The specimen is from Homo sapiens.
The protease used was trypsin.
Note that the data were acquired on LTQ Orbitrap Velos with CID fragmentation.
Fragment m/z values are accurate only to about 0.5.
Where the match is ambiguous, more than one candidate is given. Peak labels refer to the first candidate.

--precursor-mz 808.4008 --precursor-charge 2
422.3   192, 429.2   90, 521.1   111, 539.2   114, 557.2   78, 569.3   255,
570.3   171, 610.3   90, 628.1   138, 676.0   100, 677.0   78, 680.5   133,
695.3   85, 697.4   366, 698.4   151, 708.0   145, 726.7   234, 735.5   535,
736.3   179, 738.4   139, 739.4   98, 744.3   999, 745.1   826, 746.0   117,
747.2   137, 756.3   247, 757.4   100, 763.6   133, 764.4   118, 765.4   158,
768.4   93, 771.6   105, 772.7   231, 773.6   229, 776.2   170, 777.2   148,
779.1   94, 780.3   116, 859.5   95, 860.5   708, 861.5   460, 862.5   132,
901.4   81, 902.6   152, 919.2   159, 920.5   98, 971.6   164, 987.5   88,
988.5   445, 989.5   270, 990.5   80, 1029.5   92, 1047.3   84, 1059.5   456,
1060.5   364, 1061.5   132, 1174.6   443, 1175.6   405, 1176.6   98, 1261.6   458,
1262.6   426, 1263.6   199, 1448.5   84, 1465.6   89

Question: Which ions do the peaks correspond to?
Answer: y4 422.3 | b6-H2O 539.2 | b6 557.2 | y5 569.3 | b7 628.1 | y6 697.4 | y6 M+1 698.4 | y13-H2O²⁺ 735.5 | b8-H2O 738.4 | y13²⁺ 744.3 | b8 756.3 | b8 M+1 757.4 | y7 860.5 | y7 M+1 861.5 | b9-H2O 901.4 | b9 919.2 | y8 988.5 | y8 M+1 989.5 | b10-H2O 1029.5 | b10 1047.3 | y9 1059.5 | y9 M+1 1060.5 | y10 1174.6 | y10 M+1 1175.6 | y11 1261.6 | y11 M+1 1262.6 | b14-NH3 1448.5 | b14 1465.6

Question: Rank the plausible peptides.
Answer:
  AGPESDAQYQFTGIK[+4.0251]	99%

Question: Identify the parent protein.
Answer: ATP synthase F(0) complex subunit k, mitochondrial (ATP5MK, Q96IX5), residues 2 to 16.